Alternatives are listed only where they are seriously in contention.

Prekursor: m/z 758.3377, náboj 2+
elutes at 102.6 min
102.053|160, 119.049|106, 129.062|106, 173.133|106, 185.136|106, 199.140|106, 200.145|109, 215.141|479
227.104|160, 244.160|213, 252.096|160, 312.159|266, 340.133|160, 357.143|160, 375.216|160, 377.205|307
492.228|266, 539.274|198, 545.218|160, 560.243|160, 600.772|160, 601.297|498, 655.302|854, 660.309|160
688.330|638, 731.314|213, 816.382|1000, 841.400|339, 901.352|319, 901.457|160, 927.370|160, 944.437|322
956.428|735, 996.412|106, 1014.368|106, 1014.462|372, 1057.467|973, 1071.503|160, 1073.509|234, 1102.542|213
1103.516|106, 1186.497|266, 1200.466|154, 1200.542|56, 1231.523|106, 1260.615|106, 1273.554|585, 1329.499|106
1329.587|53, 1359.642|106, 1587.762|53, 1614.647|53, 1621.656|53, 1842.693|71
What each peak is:
- 215.141: a2
- 312.159: b3-18
- 377.205: y3
- 492.228: y4
- 655.302: y5
- 841.400: y7
- 956.428: y8
- 1057.467: y9
- 1186.497: y10
- 1273.554: y11
Peptide call: ELSETDSVYDTEK (0.99)
Elemental formula: C63H98N14O29 | Bond coverage: 8 of 12 | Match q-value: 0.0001 | Measured neutral mass: 1514.661 Da | Order taken from the database: E1-L2, S7-V8, T11-K13

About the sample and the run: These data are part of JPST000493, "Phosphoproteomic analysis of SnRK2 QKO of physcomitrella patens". The sample: organism: Physcomitrella patens. Peptides were produced with trypsin as the protease. The mass spectrometer used for acquisition was TripleTOF 5600.